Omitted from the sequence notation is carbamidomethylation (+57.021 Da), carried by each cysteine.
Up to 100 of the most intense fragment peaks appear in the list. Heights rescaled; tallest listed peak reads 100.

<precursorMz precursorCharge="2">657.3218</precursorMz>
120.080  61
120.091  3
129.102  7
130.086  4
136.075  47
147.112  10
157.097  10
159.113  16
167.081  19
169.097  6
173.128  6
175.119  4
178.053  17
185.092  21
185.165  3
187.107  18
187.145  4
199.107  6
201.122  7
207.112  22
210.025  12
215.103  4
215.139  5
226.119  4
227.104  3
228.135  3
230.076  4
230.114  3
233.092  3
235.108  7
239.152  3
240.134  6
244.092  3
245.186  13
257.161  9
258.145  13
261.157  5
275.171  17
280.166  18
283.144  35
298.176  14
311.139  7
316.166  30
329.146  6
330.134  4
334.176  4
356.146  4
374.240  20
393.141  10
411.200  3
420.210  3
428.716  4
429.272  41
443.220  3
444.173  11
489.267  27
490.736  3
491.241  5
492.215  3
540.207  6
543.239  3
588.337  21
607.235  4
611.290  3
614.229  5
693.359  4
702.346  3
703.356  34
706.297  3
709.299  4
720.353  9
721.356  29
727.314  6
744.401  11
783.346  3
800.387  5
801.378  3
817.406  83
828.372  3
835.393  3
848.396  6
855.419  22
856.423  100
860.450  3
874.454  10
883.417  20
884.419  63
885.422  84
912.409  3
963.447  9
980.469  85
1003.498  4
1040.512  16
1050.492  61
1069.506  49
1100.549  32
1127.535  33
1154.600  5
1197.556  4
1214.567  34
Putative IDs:
1) VSFYNDVDVQK (0.99)
Calculated mass: 1312.6299 Da; Explained intensity: 40%; Bonds covered: 10 of 10; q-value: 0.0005; From protein: Deleted in azoospermia-like (Dazl, Q64368); Position in protein: 85-95; Taxon: Mus musculus; Precursor neutral mass: 1312.629 Da; Cleavage: one end was not made by the enzyme; Stretches of unproven order: none
Matched peaks:
y1 147.11
y2 275.17
y3 374.24
y4 489.27
y5 588.34
y6 703.36
y7 817.41
y8 980.47
y8^2 490.74
y9 1127.54
y10 1214.57
b2 187.11
b3 334.18
y1-H2O 129.10
y1-NH3 130.09
y2-H2O 257.16
y2-NH3 258.15
y8-NH3 963.45
b2-H2O 169.10
b3-H2O 316.17
a2 159.11
int NDV 329.15
int YND 393.14
int NDVD 444.17
int FYND 540.21
imm(F) 120.08
imm(Y) 136.08

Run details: The sample was obtained from Mus musculus. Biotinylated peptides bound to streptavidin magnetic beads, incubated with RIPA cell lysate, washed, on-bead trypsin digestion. Protease: trypsin. Spectra were acquired on Orbitrap Fusion Lumos. Multiply charged fragments may be listed at their singly charged m/z, since the data were charge-deconvoluted.